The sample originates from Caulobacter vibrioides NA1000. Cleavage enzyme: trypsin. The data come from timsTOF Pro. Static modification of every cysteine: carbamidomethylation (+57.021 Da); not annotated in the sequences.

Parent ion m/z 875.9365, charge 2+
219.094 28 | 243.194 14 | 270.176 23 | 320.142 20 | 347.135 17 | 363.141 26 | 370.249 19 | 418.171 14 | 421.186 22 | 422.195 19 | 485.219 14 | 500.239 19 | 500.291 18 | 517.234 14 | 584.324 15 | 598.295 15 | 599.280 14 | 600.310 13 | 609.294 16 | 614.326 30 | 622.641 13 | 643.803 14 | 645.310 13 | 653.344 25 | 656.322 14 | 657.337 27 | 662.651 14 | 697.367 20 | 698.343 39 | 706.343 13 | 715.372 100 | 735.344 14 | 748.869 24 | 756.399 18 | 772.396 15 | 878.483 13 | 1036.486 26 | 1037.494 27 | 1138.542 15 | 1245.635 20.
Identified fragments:
715.372 b7
698.343 b7-NH3
614.326 b6
219.094 y2
1037.494 y10 M+1
1036.486 y10
270.176 b3
421.186 y4
320.142 y3
697.367 b7-H2O
500.291 b5
347.135 int MNT
735.344 y7
First choice: GIVVMNTPFGNSITTAE
Est. probability: 99%
Lower-ranked matches: none found
Modified residues: none | Formula: C76H123N19O26S | Error: -1.3 ppm | Explained intensity: 46% | Cleavages seen: 8 of 16 | Protein: D-3-phosphoglycerate dehydrogenase (CCNA_03322, A0A0H3CCT7) | Location: 89-105 | Neutral mass: 1749.858 Da